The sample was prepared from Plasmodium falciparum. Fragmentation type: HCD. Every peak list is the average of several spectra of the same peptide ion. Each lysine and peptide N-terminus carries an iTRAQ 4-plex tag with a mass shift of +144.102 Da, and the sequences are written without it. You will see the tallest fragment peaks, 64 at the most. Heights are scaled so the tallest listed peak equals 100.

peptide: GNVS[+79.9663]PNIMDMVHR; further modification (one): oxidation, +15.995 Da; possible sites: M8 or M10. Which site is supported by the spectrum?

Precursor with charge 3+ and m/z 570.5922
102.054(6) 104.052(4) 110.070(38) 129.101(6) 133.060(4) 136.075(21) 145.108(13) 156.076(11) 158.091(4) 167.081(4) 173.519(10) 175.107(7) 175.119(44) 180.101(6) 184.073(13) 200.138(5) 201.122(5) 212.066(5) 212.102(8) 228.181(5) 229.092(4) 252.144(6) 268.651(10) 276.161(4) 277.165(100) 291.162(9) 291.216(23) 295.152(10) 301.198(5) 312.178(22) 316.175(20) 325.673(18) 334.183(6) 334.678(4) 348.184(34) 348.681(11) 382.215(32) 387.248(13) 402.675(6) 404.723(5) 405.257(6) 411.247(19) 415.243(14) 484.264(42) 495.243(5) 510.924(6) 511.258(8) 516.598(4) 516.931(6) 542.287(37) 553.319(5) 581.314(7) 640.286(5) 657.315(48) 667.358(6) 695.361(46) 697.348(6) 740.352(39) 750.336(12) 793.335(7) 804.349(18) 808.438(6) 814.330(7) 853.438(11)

The modification sits at M8, so the peptide is GNVS[+79.9663]PNIM[+15.9949]DMVHR. M8 fits y4 at 542.287 and y5 at 657.315; the alternative, M10, fails to.

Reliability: 99%
Assignments:
mz,ion
104.05,M immonium
110.07,H immonium
145.11,intact tag
158.09,y1-17
175.12,y1
212.10,int. PN
295.15,y2-17
312.18,y2
316.18,b2
387.25,a3
402.68,y6^2
411.25,y3
415.24,b3
484.26,b4-98
542.29,y4
581.31,b5-98
640.29,y5-17
657.32,y5
695.36,b6-98
740.35,y6-64
793.34,b6
804.35,y6
808.44,b7-98
853.44,y7-64